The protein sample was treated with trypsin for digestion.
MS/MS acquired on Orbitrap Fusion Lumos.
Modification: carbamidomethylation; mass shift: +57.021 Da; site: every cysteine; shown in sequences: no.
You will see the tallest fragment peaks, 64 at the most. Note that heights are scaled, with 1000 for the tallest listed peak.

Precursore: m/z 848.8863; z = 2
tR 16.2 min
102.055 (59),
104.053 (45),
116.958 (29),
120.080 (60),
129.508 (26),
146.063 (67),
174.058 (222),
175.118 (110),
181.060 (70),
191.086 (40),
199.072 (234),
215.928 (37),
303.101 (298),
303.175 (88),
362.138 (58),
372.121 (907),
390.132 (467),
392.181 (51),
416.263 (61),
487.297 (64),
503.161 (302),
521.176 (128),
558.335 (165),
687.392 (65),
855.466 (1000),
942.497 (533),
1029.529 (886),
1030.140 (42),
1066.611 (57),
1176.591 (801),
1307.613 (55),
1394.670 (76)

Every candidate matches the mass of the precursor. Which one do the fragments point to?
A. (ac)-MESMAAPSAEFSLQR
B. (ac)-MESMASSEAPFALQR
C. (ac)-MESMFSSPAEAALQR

C. Ion matches (b and y): 9 for A, 10 for B and 14 for C.

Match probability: 99%
Marked peaks: 175.12 is y1 | 303.18 is y2 | 416.26 is y3 | 487.30 is y4 | 558.34 is y5 | 855.47 is y8 | 942.50 is y9 | 1029.53 is y10 | 1176.59 is y11 | 1394.67 is y13 | 174.06 is b1 | 303.10 is b2 | 390.13 is b3 | 521.18 is b4 | 372.12 is b3-H2O | 503.16 is b4-H2O | 146.06 is a1 | 362.14 is a3 | 102.06 is imm E | 104.05 is imm M | 120.08 is imm F